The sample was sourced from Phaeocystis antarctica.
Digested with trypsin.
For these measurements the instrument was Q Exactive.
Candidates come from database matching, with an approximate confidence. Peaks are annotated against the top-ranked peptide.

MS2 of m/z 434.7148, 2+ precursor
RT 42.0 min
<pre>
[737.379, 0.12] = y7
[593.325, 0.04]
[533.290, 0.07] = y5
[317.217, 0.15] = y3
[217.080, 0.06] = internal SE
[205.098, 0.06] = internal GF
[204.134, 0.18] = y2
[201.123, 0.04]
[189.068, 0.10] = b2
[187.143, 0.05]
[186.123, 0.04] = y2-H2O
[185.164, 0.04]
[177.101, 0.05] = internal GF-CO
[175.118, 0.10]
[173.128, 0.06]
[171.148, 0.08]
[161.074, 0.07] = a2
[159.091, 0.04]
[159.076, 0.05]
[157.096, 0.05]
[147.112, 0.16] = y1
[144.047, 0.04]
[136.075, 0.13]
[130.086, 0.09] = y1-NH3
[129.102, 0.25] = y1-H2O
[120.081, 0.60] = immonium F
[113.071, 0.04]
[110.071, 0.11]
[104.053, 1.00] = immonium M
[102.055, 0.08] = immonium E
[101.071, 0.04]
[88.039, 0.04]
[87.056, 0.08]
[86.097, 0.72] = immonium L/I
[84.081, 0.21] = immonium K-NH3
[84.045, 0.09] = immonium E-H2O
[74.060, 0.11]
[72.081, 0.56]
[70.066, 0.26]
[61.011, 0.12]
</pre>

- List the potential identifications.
  MGFSELGK - very high